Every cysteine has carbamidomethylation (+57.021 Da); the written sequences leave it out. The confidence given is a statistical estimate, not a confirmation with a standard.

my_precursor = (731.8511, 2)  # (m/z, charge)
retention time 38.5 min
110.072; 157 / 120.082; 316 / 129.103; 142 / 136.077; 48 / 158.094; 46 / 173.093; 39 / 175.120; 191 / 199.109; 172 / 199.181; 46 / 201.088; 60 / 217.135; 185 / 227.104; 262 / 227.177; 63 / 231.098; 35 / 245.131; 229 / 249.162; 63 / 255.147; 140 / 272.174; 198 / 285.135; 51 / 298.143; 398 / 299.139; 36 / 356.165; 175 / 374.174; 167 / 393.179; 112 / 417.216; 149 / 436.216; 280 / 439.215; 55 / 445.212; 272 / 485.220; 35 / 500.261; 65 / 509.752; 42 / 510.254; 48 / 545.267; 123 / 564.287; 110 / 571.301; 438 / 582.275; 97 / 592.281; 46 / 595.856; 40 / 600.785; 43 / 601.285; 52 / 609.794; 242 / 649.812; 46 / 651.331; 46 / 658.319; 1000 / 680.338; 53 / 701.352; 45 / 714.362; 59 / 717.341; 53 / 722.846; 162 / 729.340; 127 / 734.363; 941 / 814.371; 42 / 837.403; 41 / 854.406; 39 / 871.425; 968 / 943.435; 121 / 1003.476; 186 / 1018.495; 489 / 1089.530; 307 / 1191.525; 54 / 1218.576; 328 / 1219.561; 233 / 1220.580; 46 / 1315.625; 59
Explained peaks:
110.072 imm(H)
120.082 imm(F)
136.077 imm(Y)
158.094 y(1)-NH3
173.093 internal EA-CO
175.120 y(1)
199.109 internal PE-CO
201.088 internal EA
217.135 a(2)
227.104 internal PE
245.131 b(2)
255.147 y(2)-NH3
272.174 y(2)
285.135 internal FH
298.143 internal PEA
356.165 b(3)-H2O
374.174 b(3)
417.216 a(4)
436.216 y(7)++
445.212 b(4)
485.220 internal EAFH
500.261 y(4)
509.752 y(8)++
510.254 y(8)++ iso1
545.267 y(9)++
564.287 a(5)
571.301 y(5)
582.275 internal PEAFH
592.281 b(5)
600.785 y(10)-H2O++
601.285 y(10)-H2O++ iso1
609.794 y(10)++
658.319 y(11)++
717.341 y(6)-NH3
722.846 precursor-H2O++
729.340 b(6)
734.363 y(6)
871.425 y(7)
1018.495 y(8)
1089.530 y(9)
1191.525 b(10)
1218.576 y(10)
1315.625 y(11)
Leading candidate: FPEAFHYANNPR (prob. 99%)
Elemental formula: C68H91N19O18
Calculated mass: 1461.6789 Da
Mass error: +5.9 ppm
Cleavages seen: 10 of 11
Stretches of unproven order: none

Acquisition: Derived from Homo sapiens. The spectra were recorded with HCD fragmentation.